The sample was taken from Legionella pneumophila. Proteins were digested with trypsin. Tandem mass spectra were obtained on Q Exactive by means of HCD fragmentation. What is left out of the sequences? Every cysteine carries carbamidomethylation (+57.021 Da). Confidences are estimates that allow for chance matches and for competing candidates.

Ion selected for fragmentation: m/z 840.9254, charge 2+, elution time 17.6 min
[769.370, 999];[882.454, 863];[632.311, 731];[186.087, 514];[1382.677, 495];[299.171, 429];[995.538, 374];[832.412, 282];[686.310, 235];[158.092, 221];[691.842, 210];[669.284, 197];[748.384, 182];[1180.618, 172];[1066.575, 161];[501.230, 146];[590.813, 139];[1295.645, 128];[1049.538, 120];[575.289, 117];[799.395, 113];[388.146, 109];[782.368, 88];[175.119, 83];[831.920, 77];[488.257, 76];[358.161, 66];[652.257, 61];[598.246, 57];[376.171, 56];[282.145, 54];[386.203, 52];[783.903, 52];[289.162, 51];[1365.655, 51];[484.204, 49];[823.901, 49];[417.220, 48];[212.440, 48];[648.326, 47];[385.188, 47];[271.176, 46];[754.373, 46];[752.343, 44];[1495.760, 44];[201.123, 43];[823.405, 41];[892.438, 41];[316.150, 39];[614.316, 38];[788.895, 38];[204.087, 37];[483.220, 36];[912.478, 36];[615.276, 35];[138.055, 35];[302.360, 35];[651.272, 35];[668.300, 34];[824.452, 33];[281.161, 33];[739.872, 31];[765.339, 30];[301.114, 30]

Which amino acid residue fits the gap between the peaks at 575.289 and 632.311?
A gap of 57.022 fits glycine (G), residue mass 57.021.

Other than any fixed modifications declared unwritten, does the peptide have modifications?
None.

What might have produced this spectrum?
NAISDNAIIHGSAQNR 99%

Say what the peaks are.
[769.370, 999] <y7>;[882.454, 863] <y8>;[632.311, 731] <y6>;[186.087, 514] <b2>;[1382.677, 495] <y13>;[299.171, 429] <b3>;[995.538, 374] <y9>;[832.412, 282] <prec-NH3(2+)>;[686.310, 235] <b7>;[158.092, 221] <a2>;[691.842, 210] <y13(2+)>;[669.284, 197] <b7-NH3>;[748.384, 182] <y14(2+)>;[1180.618, 172] <y11>;[1066.575, 161] <y10>;[501.230, 146] <b5>;[590.813, 139] <y11(2+)>;[1295.645, 128] <y12>;[1049.538, 120] <b10>;[575.289, 117] <y5>;[799.395, 113] <b8>;[388.146, 109] <int SDNA>;[782.368, 88] <b8-NH3>;[175.119, 83] <y1>;[831.920, 77] <prec-H2O(2+)>;[488.257, 76] <y4>;[358.161, 66] <?>;[652.257, 61] <?>;[598.246, 57] <b6-NH3>;[376.171, 56] <?>;[282.145, 54] <b3-NH3>;[386.203, 52] <b4>;[783.903, 52] <y15(2+)>;[289.162, 51] <y2>;[1365.655, 51] <y13-NH3>;[484.204, 49] <b5-NH3>;[823.901, 49] <?>;[417.220, 48] <y3>;[212.440, 48] <?>;[648.326, 47] <y12(2+)>;[385.188, 47] <?>;[271.176, 46] <a3>;[754.373, 46] <?>;[752.343, 44] <y7-NH3>;[1495.760, 44] <y14>;[201.123, 43] <int IS>;[823.405, 41] <?>;[892.438, 41] <?>;[316.150, 39] <int ISD>;[614.316, 38] <?>;[788.895, 38] <?>;[204.087, 37] <?>;[483.220, 36] <b5-H2O>;[912.478, 36] <b9>;[615.276, 35] <b6>;[138.055, 35] <?>;[302.360, 35] <?>;[651.272, 35] <?>;[668.300, 34] <b7-H2O>;[824.452, 33] <?>;[281.161, 33] <b3-H2O>;[739.872, 31] <y14-NH3(2+)>;[765.339, 30] <?>;[301.114, 30] <int DNA>

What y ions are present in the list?
y1, y2, y3, y4, y5, y6, y7, y8, y9, y10, y11, y12, y13, y14 and y15.